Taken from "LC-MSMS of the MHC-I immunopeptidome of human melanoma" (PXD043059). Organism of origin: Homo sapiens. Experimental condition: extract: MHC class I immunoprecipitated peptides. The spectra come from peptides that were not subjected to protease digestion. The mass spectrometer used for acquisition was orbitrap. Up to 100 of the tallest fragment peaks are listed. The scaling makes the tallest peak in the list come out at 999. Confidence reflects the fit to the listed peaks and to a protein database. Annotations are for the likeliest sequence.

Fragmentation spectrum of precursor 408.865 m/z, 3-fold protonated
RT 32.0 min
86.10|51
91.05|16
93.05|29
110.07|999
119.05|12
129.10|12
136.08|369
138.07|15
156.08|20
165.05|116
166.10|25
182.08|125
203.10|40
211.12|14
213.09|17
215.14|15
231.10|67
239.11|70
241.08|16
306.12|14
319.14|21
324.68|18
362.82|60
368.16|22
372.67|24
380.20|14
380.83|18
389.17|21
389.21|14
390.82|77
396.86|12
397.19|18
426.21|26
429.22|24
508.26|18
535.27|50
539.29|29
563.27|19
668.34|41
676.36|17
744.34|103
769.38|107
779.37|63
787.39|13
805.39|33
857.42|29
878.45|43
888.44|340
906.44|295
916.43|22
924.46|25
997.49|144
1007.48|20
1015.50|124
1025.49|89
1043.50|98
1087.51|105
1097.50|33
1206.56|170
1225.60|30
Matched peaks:
* 182.08 = y1
* 319.14 = y2
* 744.34 = y6
* 372.67 = y6++
* 857.42 = y7
* 429.22 = y7++
* 1087.51 = y9
* 239.11 = b2
* 368.16 = b3
* 906.44 = b8
* 1043.50 = b9
* 888.44 = b8-H2O
* 1025.49 = b9-H2O
* 211.12 = a2
* 878.45 = a8
* 1015.50 = a9
* 203.10 = internal TE-CO
* 213.09 = internal TE-H2O
* 231.10 = internal TE
* 563.27 = internal PRGDH
* 86.10 = L/I immonium
* 110.07 = H immonium
* 136.08 = Y immonium
Proposed peptide: HTELPRGDHY
How sure: near certain, 99%
Molecular formula: C53H77N17O17; Matched intensity: 69%; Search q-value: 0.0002; Protein: Bone morphogenetic protein receptor type-2 (BMPR2, Q13873); Order not fixed by the main ion series: P5-D8